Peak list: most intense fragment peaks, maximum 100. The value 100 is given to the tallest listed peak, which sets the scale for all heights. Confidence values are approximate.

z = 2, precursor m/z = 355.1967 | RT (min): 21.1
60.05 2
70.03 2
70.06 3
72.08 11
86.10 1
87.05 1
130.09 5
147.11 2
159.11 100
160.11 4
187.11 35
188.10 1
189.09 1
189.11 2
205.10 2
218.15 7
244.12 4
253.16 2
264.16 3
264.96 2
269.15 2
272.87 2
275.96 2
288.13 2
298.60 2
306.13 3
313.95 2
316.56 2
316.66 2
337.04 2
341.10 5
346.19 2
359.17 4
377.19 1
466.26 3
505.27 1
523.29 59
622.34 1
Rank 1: SVGFTAK (prob. 0.90)
Modifications: none
Formula: C32H52N8O10
Calculated mass: 708.3806 Da
Mass error: -2.5 ppm
Bond coverage: 5 of 6
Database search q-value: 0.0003
Species: Haloferax mediterranei
Residues the ladder does not order: F4-T5
Peak annotations: 60.05 -> a1, 72.08 -> imm(V), 130.09 -> y1-NH3, 147.11 -> y1, 159.11 -> a2, 187.11 -> b2, 218.15 -> y2, 244.12 -> b3, 346.19 -> prec-H2O 2+, 466.26 -> y4, 505.27 -> y5-H2O, 523.29 -> y5, 622.34 -> y6

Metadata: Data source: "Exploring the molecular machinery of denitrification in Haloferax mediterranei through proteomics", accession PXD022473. The biological source of the sample is Haloferax mediterranei ATCC 33500. The peptides come from proteins digested with trypsin. Note that fragmentation was by CID.